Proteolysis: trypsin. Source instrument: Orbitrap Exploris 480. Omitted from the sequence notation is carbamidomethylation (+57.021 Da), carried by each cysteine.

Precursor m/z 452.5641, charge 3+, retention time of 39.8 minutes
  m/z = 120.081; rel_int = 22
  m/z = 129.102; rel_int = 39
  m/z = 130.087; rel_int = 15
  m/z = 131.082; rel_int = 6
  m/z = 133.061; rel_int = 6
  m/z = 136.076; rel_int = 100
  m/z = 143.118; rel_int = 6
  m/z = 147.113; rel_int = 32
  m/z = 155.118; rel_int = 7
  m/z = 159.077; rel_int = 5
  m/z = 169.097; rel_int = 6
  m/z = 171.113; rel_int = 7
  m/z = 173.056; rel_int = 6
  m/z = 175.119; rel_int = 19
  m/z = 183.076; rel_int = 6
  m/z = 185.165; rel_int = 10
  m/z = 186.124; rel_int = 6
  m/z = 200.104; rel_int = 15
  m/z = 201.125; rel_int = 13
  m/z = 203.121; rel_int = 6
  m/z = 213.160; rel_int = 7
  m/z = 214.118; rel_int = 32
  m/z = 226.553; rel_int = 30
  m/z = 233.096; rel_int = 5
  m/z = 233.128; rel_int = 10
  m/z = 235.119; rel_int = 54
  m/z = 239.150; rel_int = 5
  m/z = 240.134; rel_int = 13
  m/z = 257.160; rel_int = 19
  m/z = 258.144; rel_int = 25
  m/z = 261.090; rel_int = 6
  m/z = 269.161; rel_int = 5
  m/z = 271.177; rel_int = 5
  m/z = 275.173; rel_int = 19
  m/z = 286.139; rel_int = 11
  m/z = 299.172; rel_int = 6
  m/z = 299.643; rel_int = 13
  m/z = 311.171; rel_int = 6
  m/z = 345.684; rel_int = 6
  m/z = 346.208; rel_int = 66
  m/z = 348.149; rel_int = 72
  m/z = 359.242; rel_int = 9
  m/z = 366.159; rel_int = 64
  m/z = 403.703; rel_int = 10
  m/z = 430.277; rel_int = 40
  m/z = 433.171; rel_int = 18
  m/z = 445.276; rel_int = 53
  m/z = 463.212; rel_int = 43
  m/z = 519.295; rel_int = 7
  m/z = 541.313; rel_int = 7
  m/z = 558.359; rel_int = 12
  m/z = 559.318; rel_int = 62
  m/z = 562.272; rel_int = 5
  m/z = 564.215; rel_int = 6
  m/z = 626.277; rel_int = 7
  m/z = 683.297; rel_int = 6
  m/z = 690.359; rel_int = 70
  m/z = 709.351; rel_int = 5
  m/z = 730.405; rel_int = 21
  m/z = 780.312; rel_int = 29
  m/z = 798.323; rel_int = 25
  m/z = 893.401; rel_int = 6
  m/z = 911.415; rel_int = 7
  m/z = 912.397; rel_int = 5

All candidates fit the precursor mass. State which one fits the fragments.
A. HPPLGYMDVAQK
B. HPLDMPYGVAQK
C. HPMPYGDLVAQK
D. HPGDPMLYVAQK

C

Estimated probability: 99%
Peak annotations:
mz,ion
129.102,y1-H2O
130.087,y1-NH3
136.076,Imm-Y
143.118,int VA-CO
147.113,y1
171.113,int VA
173.056,int GD
185.165,int LV-CO
200.104,int AQ
213.160,int LV
235.119,b2
257.160,y2-H2O
258.144,y2-NH3
275.173,y2
286.139,int GDL
299.172,int VAQ
346.208,y3
348.149,b3-H2O
366.159,b3
433.171,int PYGD
445.276,y4
463.212,b4
558.359,y5
626.277,b5
683.297,b6
730.405,y7
780.312,b7-H2O
798.323,b7
893.401,b8-H2O
911.415,b8